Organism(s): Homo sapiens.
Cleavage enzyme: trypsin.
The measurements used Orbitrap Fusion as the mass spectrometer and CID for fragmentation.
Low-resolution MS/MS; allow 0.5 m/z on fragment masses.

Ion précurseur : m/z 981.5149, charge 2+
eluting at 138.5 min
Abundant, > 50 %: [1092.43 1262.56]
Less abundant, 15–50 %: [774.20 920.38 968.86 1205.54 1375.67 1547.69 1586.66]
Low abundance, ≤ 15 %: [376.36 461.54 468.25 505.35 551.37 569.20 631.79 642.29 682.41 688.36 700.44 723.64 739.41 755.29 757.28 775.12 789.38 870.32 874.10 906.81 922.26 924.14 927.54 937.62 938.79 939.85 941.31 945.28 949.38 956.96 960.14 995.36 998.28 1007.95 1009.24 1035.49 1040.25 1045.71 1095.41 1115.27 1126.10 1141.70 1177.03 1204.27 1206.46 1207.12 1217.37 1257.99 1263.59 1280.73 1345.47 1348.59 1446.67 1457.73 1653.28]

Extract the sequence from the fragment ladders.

Precursor record: m/z 981.5149 | charge 2+ | neutral mass 1961.015 Da.

y ions read from the C-terminal end; the starting point is water plus a proton (19.018):
y1 376.36: +357.34 = K(+229.16)
y2 505.35: +128.99 = E
y3 642.29: +136.94 = H
y4 789.38: +147.09 = F
y5 920.38: +131.00 = M
y6 1035.49: +115.11 = D
y7 1092.43: +56.94 = G
y8 1205.54: +113.11 = L/I
y9 1262.56: +57.02 = G
y10 1375.67: +113.11 = L/I
y11 1446.67: +71.00 = A
y12 1547.69: +101.02 = T
Delta (MH+ - last y): 414.33 = possibly G + K(+229.16)

b series, N-terminal end first, starting from the mass of a proton (1.007):
b 700.44: +699.43 = residues left unassigned
b 757.28: +56.84 = G
b 870.32: +113.04 = L/I
b 927.54: +57.22 = G
b 1457.73: +530.19 = residues left unassigned
b 1586.66: +128.93 = E
Going from the last b ion to the whole peptide (MH+ minus water): 357.35 = K(+229.16)

Putting the steps together: (414.33 Da)TALGLGDMFHEK(tmt). This is not a full sequence. I and L are not distinguished.

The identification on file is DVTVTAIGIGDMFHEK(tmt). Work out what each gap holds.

DVTV accounts for the 414.33 gap (calc. 414.211).
Its calculated mass is 1961.013 Da, and the precursor gives 1961.015.

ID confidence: 99%
Assigned peaks: 376.36 = y1+, 505.35 = y2+, 569.20 = b6-H2O+, 631.79 = y9++, 642.29 = y3+, 682.41 = b7-H2O+, 688.36 = y10++, 700.44 = b7+, 739.41 = b8-H2O+, 757.28 = b8+, 774.20 = y12++, 789.38 = y4+, 870.32 = b9+, 920.38 = y5+, 924.14 = y15++, 927.54 = b10+, 1035.49 = y6+, 1092.43 = y7+, 1205.54 = y8+, 1206.46 = y8+ 13C, 1262.56 = y9+, 1263.59 = y9+ 13C, 1375.67 = y10+, 1446.67 = y11+, 1457.73 = b14+, 1547.69 = y12+, 1586.66 = b15+